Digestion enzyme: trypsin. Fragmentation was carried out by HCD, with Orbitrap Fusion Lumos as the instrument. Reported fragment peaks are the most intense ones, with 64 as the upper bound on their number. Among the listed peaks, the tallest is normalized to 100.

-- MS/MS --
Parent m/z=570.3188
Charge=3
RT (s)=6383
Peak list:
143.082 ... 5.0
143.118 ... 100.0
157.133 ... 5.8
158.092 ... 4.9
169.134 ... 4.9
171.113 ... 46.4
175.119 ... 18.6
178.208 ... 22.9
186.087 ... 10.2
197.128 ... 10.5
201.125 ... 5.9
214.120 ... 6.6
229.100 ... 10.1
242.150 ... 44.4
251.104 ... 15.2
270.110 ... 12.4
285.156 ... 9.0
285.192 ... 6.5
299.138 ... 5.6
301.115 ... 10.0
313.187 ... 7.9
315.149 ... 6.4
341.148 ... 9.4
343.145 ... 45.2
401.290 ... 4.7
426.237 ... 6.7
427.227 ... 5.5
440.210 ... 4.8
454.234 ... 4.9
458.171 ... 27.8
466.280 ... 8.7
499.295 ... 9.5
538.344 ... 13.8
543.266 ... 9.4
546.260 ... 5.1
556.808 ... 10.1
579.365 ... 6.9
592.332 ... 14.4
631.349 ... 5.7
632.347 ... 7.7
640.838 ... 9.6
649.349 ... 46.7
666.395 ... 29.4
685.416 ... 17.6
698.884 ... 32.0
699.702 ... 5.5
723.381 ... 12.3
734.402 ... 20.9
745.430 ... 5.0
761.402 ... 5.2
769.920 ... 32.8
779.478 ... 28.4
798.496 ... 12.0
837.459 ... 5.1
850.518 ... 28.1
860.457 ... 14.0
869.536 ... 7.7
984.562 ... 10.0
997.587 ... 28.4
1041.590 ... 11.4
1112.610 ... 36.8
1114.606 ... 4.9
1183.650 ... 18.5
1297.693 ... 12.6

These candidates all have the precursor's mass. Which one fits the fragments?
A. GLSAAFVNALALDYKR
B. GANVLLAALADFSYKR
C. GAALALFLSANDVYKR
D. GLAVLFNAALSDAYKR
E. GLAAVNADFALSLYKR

Answer E: GLAAVNADFALSLYKR.

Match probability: 99%
Fragment ions:
* 175.119 = y1
* 466.280 = y3
* 579.365 = y4
* 666.395 = y5
* 779.478 = y6
* 850.518 = y7
* 997.587 = y8
* 499.295 = y8(2+)
* 1112.610 = y9
* 556.808 = y9(2+)
* 1183.650 = y10
* 592.332 = y10(2+)
* 1297.693 = y11
* 649.349 = y11(2+)
* 698.884 = y12(2+)
* 734.402 = y13(2+)
* 769.920 = y14(2+)
* 171.113 = b2
* 242.150 = b3
* 313.187 = b4
* 158.092 = y1-NH3
* 640.838 = y11-NH3(2+)
* 761.402 = y14-NH3(2+)
* 143.118 = a2
* 285.192 = a4
* 143.082 = int. AA
* 186.087 = int. NA
* 201.125 = int. LS
* 214.120 = int. VN
* 285.156 = int. AVN
* 301.115 = int. NAD